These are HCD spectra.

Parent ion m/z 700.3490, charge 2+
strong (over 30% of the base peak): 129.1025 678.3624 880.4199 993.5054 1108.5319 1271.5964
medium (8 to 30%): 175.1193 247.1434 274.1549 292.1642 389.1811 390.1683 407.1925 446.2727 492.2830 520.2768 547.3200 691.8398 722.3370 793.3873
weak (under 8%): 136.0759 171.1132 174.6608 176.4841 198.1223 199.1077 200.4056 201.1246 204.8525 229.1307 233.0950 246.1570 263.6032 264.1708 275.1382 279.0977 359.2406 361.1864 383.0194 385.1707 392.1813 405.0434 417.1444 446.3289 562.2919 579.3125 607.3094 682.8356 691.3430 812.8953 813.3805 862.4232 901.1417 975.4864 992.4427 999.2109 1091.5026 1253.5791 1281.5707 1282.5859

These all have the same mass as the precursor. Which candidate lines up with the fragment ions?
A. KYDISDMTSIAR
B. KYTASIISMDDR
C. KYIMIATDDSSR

Result: A, KYDISDMTSIAR. Matches among the b and y ions: 16 for A, 4 for B and 4 for C.

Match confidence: confident, 99%
Assigned peaks: 136.0759 (imm Y); 175.1193 (y(1)+); 201.1246 (internal IS); 229.1307 (y(2)-NH3+); 233.0950 (internal MT); 246.1570 (y(2)+); 264.1708 (a(2)+); 274.1549 (b(2)-H2O+); 275.1382 (b(2)-NH3+); 279.0977 (internal YD); 292.1642 (b(2)+); 359.2406 (y(3)+); 389.1811 (b(3)-H2O+); 390.1683 (b(3)-NH3+); 392.1813 (internal YDI); 407.1925 (b(3)+); 446.2727 (y(4)+); 492.2830 (a(4)+); 520.2768 (b(4)+); 547.3200 (y(5)+); 579.3125 (a(5)+); 607.3094 (b(5)+); 678.3624 (y(6)+); 691.3430 (precursor-H2O++); 691.8398 (precursor-NH3++); 722.3370 (b(6)+); 793.3873 (y(7)+); 880.4199 (y(8)+); 975.4864 (y(9)-H2O+); 993.5054 (y(9)+); 1091.5026 (y(10)-NH3+); 1108.5319 (y(10)+); 1253.5791 (y(11)-H2O+); 1271.5964 (y(11)+)